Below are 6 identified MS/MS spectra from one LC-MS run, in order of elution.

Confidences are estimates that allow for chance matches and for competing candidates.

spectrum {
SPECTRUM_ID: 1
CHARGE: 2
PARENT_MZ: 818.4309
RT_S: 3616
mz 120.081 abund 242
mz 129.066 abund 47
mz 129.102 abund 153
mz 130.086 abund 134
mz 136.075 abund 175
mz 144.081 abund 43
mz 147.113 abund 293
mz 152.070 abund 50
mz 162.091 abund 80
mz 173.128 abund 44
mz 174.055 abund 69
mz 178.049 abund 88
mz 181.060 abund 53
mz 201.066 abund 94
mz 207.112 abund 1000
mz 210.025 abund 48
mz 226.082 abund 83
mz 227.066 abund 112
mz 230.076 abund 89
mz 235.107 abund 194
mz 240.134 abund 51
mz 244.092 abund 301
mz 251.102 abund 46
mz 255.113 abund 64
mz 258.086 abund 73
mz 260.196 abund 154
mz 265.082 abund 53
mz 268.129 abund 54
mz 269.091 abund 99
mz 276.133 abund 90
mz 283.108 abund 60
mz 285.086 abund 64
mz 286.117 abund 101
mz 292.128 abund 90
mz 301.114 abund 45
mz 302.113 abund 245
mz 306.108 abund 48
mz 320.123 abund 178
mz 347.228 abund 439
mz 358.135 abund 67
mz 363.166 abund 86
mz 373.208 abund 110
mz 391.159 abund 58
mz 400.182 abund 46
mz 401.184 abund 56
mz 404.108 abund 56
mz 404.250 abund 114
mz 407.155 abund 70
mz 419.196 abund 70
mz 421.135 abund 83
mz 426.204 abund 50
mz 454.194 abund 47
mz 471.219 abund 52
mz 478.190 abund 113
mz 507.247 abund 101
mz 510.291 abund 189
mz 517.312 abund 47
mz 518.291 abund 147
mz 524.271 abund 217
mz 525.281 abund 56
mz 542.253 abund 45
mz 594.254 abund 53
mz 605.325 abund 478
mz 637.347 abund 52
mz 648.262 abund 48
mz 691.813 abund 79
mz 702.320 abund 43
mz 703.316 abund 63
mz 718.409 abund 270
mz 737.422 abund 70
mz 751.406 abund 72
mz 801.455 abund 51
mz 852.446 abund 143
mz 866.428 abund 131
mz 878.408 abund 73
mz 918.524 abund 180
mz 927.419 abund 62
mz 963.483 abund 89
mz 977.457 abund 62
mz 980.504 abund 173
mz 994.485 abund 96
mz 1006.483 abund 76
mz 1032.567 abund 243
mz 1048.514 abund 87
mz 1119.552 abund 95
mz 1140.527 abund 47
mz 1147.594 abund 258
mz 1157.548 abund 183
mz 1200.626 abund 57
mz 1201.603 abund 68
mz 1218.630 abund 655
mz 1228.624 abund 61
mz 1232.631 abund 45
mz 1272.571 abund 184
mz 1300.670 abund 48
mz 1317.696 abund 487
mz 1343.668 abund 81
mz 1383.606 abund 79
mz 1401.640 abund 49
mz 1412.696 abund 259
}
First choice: KGAFLAGLSGEEESLK (secure)
Explained intensity: 14%
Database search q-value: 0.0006
Interpreted peaks:
* 120.081 = imm. F
* 129.102 = y1-H2O
* 130.086 = y1-NH3
* 147.113 = y1
* 240.134 = b3-NH3
* 260.196 = y2
* 347.228 = y3
* 517.312 = b5
* 878.408 = y8
* 1048.514 = y10
* 1119.552 = y11
* 1232.631 = y12

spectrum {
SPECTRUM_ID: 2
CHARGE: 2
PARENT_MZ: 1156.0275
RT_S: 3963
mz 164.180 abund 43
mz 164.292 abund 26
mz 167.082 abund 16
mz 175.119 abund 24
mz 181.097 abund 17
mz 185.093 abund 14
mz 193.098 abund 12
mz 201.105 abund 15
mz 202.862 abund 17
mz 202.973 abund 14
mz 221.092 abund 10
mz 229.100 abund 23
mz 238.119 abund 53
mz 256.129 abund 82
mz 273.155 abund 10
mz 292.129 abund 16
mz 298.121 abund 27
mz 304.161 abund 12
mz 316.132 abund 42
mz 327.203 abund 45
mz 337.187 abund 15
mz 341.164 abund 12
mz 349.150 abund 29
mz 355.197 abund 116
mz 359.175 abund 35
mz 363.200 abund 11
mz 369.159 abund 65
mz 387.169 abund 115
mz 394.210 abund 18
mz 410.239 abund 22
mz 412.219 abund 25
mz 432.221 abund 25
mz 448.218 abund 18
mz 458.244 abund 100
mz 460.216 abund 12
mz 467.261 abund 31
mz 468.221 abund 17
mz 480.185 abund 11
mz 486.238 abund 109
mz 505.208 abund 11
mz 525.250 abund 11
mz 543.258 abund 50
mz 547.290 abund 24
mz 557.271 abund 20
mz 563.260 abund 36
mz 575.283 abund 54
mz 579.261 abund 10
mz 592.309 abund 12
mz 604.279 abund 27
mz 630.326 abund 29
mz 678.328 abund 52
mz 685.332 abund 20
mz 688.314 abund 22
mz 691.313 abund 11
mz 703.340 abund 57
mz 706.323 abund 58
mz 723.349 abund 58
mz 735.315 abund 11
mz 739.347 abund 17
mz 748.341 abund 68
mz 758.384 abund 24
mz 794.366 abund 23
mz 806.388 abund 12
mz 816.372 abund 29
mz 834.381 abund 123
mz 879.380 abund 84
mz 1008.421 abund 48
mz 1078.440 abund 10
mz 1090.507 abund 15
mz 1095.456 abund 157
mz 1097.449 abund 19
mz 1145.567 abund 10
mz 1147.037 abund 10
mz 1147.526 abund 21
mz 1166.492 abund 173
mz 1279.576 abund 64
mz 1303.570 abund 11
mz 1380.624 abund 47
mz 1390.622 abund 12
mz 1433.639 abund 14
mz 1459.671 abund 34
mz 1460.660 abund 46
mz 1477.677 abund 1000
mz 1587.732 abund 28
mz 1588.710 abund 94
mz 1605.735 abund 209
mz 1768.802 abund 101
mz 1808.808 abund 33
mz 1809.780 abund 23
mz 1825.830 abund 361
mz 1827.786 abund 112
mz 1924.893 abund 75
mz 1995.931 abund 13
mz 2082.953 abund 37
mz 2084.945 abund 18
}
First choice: MPSAVGYQPTLASEMGQMQER (secure)
Explained intensity: 83%
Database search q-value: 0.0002
Interpreted peaks:
* 167.082 = int(PS-H2O)
* 175.119 = y1
* 185.093 = int(PS)
* 193.098 = int(GY-CO)
* 201.105 = a2
* 221.092 = int(GY)
* 229.100 = b2
* 238.119 = int(PSA-H2O)
* 256.129 = int(PSA)
* 292.129 = int(YQ)
* 298.121 = b3-H2O
* 304.161 = y2
* 316.132 = b3
* 349.150 = int(GYQ)
* 355.197 = int(PSAV)
* 359.175 = a4
* 369.159 = b4-H2O
* 387.169 = b4
* 412.219 = int(PSAVG)
* 432.221 = y3
* 448.218 = int(VGYQ)
* 458.244 = a5
* 486.238 = b5
* 525.250 = b6-H2O
* 543.258 = b6
* 563.260 = y4
* 575.283 = int(PSAVGY)
* 678.328 = a7
* 688.314 = b7-H2O
* 691.313 = y5
* 706.323 = b7
* 739.347 = y13(2+)
* 748.341 = y6
* 794.366 = y14-H2O(2+)
* 806.388 = a8
* 816.372 = b8-H2O
* 834.381 = b8
* 879.380 = y7
* 1008.421 = y8
* 1090.507 = y20(2+)
* 1095.456 = y9
* 1145.567 = b11
* 1147.526 = parent-NH3(2+)
* 1166.492 = y10
* 1279.576 = y11
* 1380.624 = y12
* 1459.671 = y13-H2O
* 1460.660 = y13-NH3
* 1477.677 = y13
* 1587.732 = y14-H2O
* 1588.710 = y14-NH3
* 1605.735 = y14
* 1768.802 = y15
* 1808.808 = y16-NH3
* 1825.830 = y16
* 1924.893 = y17
* 1995.931 = y18
* 2082.953 = y19

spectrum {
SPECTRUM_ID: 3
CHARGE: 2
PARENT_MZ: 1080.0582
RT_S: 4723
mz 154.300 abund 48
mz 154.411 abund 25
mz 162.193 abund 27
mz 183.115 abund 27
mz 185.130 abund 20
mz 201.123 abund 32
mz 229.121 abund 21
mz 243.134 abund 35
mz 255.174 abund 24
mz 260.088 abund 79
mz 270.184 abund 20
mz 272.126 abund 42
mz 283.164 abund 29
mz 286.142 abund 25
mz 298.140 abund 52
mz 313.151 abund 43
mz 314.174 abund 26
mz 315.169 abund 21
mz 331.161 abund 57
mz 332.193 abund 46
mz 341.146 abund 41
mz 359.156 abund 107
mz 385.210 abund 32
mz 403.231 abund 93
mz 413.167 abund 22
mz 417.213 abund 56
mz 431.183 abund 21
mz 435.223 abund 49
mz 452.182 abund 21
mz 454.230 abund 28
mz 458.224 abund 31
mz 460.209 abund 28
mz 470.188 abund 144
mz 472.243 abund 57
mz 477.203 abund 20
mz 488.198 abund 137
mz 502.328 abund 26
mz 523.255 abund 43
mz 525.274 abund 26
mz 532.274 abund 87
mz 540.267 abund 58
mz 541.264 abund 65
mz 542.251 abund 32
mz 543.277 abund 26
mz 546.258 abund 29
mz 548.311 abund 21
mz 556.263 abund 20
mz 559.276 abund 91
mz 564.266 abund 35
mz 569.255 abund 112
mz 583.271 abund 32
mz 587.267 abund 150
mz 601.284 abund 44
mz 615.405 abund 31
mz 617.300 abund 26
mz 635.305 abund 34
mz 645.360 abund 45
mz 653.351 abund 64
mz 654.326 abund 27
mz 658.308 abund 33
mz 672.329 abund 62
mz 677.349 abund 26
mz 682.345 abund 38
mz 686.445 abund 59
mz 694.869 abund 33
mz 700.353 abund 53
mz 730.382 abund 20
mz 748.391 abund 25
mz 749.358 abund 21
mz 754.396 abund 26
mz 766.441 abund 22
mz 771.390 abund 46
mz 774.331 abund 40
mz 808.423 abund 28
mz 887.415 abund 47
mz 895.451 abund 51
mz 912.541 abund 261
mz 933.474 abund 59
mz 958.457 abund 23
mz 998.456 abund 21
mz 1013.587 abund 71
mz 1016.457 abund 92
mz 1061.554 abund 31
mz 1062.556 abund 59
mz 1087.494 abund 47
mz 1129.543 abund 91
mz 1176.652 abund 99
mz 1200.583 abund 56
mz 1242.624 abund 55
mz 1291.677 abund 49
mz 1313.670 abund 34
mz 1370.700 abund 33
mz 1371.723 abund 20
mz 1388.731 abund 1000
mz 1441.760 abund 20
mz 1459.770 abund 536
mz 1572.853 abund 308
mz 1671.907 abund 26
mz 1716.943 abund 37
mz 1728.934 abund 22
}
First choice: EVSDGVIAPDYTPEALEILK (secure)
Explained intensity: 61%
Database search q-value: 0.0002
Interpreted peaks:
* 185.130 = int(IA)
* 201.123 = a2
* 229.121 = b2
* 243.134 = int(LE)
* 260.088 = int(SDG)
* 272.126 = int(DGV)
* 298.140 = b3-H2O
* 359.156 = int(VSDG)
* 385.210 = int(DGVI)
* 413.167 = b4-H2O
* 470.188 = b5-H2O
* 488.198 = b5
* 502.328 = y4
* 540.267 = int(PEALE)
* 559.276 = a6
* 569.255 = b6-H2O
* 587.267 = b6
* 615.405 = y5
* 653.351 = int(PEALEI)
* 682.345 = b7-H2O
* 686.445 = y6
* 694.869 = y12(2+)
* 700.353 = b7
* 730.382 = y13(2+)
* 771.390 = b8
* 912.541 = y8
* 1013.587 = y9
* 1176.652 = y10
* 1291.677 = y11
* 1388.731 = y12
* 1441.760 = y13-H2O
* 1459.770 = y13
* 1572.853 = y14
* 1671.907 = y15
* 1728.934 = y16

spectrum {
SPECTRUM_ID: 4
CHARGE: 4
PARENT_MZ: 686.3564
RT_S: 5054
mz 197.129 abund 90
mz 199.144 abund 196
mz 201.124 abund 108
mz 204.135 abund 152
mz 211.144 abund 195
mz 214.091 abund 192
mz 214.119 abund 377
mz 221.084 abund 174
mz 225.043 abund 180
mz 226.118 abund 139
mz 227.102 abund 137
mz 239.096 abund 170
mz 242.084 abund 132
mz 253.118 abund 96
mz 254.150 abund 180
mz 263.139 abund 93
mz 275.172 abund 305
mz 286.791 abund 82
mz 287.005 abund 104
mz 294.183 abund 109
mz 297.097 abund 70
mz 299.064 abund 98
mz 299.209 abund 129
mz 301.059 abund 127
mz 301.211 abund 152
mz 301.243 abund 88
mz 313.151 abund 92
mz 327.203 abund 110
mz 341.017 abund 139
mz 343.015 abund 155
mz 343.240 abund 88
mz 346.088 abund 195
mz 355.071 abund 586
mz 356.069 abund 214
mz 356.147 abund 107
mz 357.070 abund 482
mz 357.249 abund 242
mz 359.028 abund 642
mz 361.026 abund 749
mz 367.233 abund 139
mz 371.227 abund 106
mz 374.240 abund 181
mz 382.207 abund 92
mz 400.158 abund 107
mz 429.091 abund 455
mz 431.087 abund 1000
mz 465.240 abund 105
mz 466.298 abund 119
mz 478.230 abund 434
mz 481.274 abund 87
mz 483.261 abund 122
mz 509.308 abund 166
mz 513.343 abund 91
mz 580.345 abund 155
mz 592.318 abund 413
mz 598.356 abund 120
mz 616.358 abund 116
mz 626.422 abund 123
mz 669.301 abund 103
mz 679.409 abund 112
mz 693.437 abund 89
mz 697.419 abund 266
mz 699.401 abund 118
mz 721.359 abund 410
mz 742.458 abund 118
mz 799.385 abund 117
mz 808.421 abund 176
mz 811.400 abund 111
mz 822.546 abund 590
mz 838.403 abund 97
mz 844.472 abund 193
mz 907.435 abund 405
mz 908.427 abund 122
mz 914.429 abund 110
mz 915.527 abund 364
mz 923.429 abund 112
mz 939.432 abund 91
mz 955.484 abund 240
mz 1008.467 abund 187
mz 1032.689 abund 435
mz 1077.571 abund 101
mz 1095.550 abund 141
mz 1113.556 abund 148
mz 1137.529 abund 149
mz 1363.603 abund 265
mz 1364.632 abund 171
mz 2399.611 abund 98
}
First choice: VVVTGLGAVTPLGNTPEETWESMVAGK (probable)
Explained intensity: 19%
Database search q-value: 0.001
Interpreted peaks:
* 199.144 = b2
* 204.135 = y2
* 275.172 = y3
* 374.240 = y4
* 592.318 = y6
* 679.409 = b8-H2O
* 697.419 = b8
* 721.359 = y7
* 907.435 = y8
* 914.429 = y17-H2O(2+)
* 923.429 = y17(2+)
* 1008.467 = y9
* 1137.529 = y10
* 1363.603 = y12

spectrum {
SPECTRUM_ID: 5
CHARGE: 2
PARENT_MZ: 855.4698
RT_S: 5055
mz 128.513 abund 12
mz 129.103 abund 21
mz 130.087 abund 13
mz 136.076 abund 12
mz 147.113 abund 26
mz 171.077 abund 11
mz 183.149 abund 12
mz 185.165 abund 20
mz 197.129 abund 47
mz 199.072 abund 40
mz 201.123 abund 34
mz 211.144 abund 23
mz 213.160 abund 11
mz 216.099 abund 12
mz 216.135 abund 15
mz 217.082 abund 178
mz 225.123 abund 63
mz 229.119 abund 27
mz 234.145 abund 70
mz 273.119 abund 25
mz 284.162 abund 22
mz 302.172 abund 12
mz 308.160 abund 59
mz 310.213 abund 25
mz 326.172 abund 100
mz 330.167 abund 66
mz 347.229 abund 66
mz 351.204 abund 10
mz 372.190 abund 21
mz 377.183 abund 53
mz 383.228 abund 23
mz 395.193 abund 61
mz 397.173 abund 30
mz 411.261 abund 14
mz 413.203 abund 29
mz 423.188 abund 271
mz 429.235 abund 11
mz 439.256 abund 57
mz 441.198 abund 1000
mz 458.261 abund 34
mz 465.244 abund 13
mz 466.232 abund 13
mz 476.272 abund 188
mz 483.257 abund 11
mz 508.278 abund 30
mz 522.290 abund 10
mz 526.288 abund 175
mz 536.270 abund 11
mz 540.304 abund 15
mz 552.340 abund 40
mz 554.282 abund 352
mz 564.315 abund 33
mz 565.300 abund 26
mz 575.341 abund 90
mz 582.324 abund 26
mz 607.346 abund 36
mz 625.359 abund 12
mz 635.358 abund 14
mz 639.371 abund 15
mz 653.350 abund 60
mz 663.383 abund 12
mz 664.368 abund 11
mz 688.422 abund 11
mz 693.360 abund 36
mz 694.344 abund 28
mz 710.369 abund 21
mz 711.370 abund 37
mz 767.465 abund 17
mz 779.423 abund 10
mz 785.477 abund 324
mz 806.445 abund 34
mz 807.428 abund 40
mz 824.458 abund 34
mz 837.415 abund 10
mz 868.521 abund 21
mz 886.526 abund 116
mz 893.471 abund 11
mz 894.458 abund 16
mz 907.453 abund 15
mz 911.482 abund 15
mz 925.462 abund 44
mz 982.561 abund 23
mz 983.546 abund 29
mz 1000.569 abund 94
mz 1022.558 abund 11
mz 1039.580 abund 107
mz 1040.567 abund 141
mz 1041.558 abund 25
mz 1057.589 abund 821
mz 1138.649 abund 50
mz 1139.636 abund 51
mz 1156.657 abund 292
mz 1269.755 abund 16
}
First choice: [Gln->pyro-Glu]-QITDLVGNTPLVELSK (secure)
Explained intensity: 87%
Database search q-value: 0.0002
Interpreted peaks:
* 129.103 = y1-H2O
* 130.087 = y1-NH3
* 147.113 = y1
* 183.149 = int(PL-CO)
* 185.165 = int(LV-CO)
* 197.129 = a2
* 199.072 = int(TD-H2O)
* 201.123 = int(LS)
* 211.144 = int(PL)
* 213.160 = int(LV)
* 216.099 = int(NT)
* 216.135 = y2-H2O
* 217.082 = int(TD)
* 225.123 = b2
* 229.119 = int(DL)
* 234.145 = y2
* 273.119 = int(GNT)
* 308.160 = b3-H2O
* 310.213 = int(PLV)
* 326.172 = b3
* 330.167 = int(ITD)
* 347.229 = y3
* 372.190 = int(VGNT)
* 411.261 = int(TPLV)
* 413.203 = a4
* 423.188 = b4-H2O
* 429.235 = int(TDLV)
* 439.256 = int(PLVE)
* 441.198 = b4
* 458.261 = y4-H2O
* 476.272 = y4
* 526.288 = a5
* 536.270 = b5-H2O
* 552.340 = int(PLVEL)
* 554.282 = b5
* 575.341 = y5
* 625.359 = a6
* 639.371 = int(PLVELS)
* 653.350 = b6
* 688.422 = y6
* 710.369 = b7
* 767.465 = y7-H2O
* 785.477 = y7
* 868.521 = y8-H2O
* 886.526 = y8
* 907.453 = b9-H2O
* 925.462 = b9
* 982.561 = y9-H2O
* 983.546 = y9-NH3
* 1000.569 = y9
* 1039.580 = y10-H2O
* 1040.567 = y10-NH3
* 1057.589 = y10
* 1138.649 = y11-H2O
* 1139.636 = y11-NH3
* 1156.657 = y11

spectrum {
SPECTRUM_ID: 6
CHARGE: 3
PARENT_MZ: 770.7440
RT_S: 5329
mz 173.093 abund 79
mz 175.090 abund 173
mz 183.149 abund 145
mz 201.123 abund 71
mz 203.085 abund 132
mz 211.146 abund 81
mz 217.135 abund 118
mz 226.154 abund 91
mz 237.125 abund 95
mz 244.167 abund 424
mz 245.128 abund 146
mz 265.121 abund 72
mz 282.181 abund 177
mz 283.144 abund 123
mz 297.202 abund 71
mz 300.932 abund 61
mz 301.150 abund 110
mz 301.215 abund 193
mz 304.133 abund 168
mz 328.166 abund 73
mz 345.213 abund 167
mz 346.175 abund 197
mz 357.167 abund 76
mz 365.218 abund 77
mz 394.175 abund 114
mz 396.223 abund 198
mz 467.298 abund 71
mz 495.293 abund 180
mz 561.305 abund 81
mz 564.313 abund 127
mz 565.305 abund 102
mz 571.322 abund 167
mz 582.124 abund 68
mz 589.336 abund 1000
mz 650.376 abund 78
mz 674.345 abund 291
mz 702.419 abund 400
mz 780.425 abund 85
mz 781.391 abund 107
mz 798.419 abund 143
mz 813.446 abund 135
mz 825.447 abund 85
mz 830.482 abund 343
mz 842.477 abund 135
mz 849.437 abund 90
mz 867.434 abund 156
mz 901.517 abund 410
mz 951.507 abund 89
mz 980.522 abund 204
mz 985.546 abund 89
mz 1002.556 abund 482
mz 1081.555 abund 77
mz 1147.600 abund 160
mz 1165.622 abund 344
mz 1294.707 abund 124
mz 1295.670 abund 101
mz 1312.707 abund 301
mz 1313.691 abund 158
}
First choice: MATPLANVSIFYTAQLPFTPK (secure)
Explained intensity: 74%
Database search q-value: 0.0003
Interpreted peaks:
* 173.093 = int(AT)
* 175.090 = a2
* 183.149 = int(PL-CO)
* 201.123 = int(SI)
* 203.085 = b2
* 211.146 = int(PL)
* 217.135 = int(PF-CO)
* 226.154 = y2-H2O
* 237.125 = int(YT-CO)
* 244.167 = y2
* 245.128 = int(PF)
* 265.121 = int(YT)
* 282.181 = int(PLA)
* 301.150 = int(NVS)
* 304.133 = b3
* 328.166 = int(PFT-H2O)
* 345.213 = y3
* 346.175 = int(PFT)
* 396.223 = int(PLAN)
* 495.293 = int(PLANV)
* 571.322 = y5-H2O
* 589.336 = y5
* 702.419 = y6
* 781.391 = b8-NH3
* 798.419 = b8
* 813.446 = y7-NH3
* 830.482 = y7
* 867.434 = b9-H2O
* 901.517 = y8
* 980.522 = b10-H2O
* 985.546 = y9-NH3
* 1002.556 = y9
* 1165.622 = y10
* 1295.670 = y11-NH3
* 1312.707 = y11

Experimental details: Source organism: Segatella baroniae B14. The sample: strain: B14; material: cells; medium: M2-B. Enzyme used for proteolysis: trypsin. The mass spectrometer used was Q Exactive HF, with HCD as the fragmentation method.